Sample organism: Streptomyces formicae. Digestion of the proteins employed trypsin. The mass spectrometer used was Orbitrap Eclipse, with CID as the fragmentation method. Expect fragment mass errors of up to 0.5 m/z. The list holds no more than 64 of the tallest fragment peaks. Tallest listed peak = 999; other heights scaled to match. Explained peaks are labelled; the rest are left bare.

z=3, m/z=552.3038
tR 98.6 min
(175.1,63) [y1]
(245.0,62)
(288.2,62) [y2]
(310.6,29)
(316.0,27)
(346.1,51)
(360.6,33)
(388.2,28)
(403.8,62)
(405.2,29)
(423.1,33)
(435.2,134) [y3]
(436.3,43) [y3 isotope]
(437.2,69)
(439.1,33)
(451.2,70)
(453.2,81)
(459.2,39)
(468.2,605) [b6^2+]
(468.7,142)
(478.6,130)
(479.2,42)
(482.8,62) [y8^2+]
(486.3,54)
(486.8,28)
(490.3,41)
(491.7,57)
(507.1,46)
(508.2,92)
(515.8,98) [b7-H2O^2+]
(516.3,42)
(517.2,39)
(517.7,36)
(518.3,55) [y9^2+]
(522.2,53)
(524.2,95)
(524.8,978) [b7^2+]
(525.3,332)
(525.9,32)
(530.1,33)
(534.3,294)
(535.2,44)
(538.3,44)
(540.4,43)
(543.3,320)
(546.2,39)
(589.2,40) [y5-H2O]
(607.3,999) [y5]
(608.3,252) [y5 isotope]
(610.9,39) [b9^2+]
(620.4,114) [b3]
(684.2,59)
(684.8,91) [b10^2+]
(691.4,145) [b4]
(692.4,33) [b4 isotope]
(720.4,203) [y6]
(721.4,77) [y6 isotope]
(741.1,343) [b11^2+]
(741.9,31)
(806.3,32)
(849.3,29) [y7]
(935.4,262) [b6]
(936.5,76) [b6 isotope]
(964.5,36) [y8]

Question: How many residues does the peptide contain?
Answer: 12 amino acid residues.

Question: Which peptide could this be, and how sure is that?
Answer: {"[+304.2071]-TTLADELGDFLR": 0.99}

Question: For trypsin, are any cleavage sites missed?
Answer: Count: 0.